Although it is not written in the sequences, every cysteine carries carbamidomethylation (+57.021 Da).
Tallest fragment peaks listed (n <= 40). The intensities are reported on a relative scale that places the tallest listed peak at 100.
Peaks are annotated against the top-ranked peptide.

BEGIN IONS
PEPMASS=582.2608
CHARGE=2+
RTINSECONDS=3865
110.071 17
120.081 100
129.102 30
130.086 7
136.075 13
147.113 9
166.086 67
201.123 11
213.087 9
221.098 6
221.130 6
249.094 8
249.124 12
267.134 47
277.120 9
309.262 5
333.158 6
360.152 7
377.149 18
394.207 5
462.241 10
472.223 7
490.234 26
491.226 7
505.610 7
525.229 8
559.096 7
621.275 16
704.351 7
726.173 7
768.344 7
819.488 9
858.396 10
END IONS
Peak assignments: 166.086 y1, 267.134 y2, 249.094 b2, 377.149 b3, 490.234 b4, 621.275 b5, 768.344 b6, 249.124 y2-H2O, 472.223 b4-H2O, 221.098 a2, 462.241 a4, 277.120 FE internal, 120.081 immonium F
Best match: M[+15.9949]TQIMFETF (0.99)
Chemical formula: C52H78N10O16S2; Calculated mass: 1162.5039 Da; Matched intensity: 64%; Cleavages seen: 7 of 8; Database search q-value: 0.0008; Neutral mass: 1162.507 Da; Specificity: one end was not made by the enzyme; Residues the ladder does not order: M1-T2

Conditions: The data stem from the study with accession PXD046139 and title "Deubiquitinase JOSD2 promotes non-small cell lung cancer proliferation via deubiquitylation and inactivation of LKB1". The sample is from Homo sapiens. The proteins had been digested by trypsin. These are HCD spectra acquired on Q Exactive Plus.